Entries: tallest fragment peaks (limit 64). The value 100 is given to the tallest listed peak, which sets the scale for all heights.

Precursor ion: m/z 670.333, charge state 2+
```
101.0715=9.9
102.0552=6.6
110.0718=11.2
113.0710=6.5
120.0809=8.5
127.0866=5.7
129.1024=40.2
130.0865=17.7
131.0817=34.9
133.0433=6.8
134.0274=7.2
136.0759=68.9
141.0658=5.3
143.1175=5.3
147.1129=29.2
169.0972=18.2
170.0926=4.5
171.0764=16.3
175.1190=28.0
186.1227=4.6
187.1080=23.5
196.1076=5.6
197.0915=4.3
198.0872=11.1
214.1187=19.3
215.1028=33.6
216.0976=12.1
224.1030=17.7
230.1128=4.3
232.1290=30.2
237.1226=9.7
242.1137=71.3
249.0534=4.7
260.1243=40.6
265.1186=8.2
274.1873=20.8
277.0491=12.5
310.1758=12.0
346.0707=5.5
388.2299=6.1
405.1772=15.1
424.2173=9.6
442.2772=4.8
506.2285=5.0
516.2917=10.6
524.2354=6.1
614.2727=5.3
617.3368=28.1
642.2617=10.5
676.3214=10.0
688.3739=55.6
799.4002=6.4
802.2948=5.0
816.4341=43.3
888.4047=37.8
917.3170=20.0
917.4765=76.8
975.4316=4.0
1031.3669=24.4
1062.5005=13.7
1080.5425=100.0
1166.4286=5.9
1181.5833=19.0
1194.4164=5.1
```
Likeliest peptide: (cam)-TTYTQATQNVR, probability 0.85
Molecular formula: C55H90N18O21
Calculated monoisotopic mass: 1338.6528 Da
Bond coverage: 10 of 10
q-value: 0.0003
Precursor neutral mass: 1338.651 Da
Residues whose order the peaks leave open: none
Ion assignments: [(101.0715, "immonium Q"), (131.0817, "a1"), (136.0759, "immonium Y"), (175.1190, "y1"), (186.1227, "NV-CO internal"), (214.1187, "NV internal"), (230.1128, "TQ internal"), (232.1290, "a2"), (237.1226, "TY-CO internal"), (242.1137, "b2-H2O"), (260.1243, "b2"), (265.1186, "TY internal"), (274.1873, "y2"), (388.2299, "y3"), (405.1772, "b3-H2O"), (506.2285, "b4-H2O"), (516.2917, "y4"), (524.2354, "b4"), (617.3368, "y5"), (688.3739, "y6"), (799.4002, "y7-NH3"), (816.4341, "y7"), (917.4765, "y8"), (1080.5425, "y9"), (1181.5833, "y10")]

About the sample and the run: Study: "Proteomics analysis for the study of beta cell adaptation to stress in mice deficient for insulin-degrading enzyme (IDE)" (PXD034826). Organism of origin: Mus musculus. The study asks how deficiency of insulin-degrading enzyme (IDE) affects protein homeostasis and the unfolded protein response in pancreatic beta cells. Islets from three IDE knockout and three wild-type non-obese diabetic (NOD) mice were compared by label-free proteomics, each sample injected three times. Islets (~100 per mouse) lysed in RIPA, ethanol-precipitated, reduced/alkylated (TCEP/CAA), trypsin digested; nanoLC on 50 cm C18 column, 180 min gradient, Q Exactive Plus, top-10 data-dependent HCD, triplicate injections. Recorded for this sample: strain: NOD; material: pancreatic islets. Cleavage enzyme: trypsin. The software merged each recognised isotope cluster into one peak at charge 1.